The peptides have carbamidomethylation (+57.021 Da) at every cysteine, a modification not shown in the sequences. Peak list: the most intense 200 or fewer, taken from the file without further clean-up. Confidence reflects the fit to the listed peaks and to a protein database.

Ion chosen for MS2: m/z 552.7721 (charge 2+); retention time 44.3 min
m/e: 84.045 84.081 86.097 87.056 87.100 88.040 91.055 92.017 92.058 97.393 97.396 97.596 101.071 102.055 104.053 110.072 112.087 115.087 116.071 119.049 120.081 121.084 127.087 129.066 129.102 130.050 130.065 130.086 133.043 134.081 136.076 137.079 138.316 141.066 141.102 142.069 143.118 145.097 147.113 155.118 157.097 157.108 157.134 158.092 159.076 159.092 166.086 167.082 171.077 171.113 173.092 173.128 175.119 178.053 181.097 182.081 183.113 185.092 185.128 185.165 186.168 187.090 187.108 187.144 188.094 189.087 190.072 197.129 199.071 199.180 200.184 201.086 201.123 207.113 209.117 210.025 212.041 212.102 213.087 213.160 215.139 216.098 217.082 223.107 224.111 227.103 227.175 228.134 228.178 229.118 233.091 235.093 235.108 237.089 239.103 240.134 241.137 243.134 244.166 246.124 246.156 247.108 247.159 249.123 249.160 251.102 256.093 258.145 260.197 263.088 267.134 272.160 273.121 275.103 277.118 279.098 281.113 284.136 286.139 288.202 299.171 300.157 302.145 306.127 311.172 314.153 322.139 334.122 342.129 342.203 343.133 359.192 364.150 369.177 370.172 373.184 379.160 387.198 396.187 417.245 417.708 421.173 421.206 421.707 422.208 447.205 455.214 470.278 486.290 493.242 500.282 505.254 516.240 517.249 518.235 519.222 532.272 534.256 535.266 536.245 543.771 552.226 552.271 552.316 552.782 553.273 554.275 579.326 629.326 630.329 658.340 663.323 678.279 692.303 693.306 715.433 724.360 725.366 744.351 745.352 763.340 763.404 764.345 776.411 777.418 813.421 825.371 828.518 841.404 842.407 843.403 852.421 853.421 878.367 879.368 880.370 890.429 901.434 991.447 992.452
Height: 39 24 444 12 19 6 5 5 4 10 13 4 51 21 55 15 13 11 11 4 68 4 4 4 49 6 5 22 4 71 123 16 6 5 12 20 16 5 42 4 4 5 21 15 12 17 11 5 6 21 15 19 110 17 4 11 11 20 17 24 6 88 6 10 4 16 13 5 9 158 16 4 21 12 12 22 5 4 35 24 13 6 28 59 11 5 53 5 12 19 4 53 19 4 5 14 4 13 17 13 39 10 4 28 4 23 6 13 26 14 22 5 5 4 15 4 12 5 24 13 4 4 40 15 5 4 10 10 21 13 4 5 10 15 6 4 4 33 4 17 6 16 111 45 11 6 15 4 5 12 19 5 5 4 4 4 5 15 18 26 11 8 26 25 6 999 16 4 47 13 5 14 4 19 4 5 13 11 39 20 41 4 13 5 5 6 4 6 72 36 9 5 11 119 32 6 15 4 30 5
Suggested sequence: ILDACDELR, 99%
Modifications: only the fixed ones
Chemical formula: C45H77N13O17S
Precursor mass error: +1.4 ppm
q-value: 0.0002
From protein: Cysteine--tRNA ligase, cytoplasmic (PLOB_00001874, A0ABN8Q3S5)
Protein positions: 635-643
Species: Porites lobata
Order not shown by the fragments: none
Assignments:
ion	m/z
y_1	175.119
y_2	288.202
y_3	417.245
y_4	532.272
y_5	692.303
y_6	763.340
y_7	878.367
y_8	991.447
b_2	227.175
b_3	342.203
y_1-H2O	157.108
y_1-NH3	158.092
a_2	199.180
prec-H2O++	543.771
internal LDA	300.157
imm. E-H2O	84.045
imm. L/I	86.097
imm. D	88.040
imm. E	102.055
imm. R-NH3	112.087
imm. C(cam)	133.043
imm. L/I iso1	87.100
a_2 iso1	200.184
b_2 iso1	228.178
y_5 iso1	693.306
y_6 iso1	764.345
y_7 iso1	879.368
y_7 iso2	880.370
y_8 iso1	992.452

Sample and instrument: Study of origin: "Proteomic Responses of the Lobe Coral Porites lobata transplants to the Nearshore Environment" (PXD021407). Organism: Porites lobata. Experimental condition: material: coral fragment; extract: host S9 post-mitochondrial protein fraction, tryptic digest. Proteins were subjected to digestion with trypsin. Measured on Q Exactive (HCD).